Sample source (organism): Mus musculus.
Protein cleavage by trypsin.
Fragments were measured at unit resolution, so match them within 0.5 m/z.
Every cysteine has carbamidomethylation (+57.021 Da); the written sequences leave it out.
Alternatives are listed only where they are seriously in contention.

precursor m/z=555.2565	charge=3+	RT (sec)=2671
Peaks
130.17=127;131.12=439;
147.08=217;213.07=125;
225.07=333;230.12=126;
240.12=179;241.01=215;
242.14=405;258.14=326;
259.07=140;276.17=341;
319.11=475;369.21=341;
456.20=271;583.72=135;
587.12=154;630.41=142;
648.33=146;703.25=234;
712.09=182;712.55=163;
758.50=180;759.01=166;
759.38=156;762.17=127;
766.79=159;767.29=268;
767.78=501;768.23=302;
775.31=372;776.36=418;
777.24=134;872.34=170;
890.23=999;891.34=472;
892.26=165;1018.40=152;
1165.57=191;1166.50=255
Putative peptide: EEEEEKKEEEVEK (very high)
Modified residues: none | Formula: C68H110N16O32 | Error: +0.3 ppm | Share of listed intensity explained: 33% | Protein: Cyclic nucleotide-gated channel beta-1 (Cngb1, E1AZ71) | Protein positions: 511-523 | Protein's organism: Mus musculus | Precursor neutral mass: 1662.748 Da
Peak annotations: [(147.08, "y1"), (276.17, "y2"), (762.17, "y6"), (890.23, "y7"), (1018.40, "y8"), (703.25, "y11++"), (767.78, "y12++"), (241.01, "b2-H2O"), (759.01, "y12-H2O++ or b12++"), (891.34, "y7 M+1")]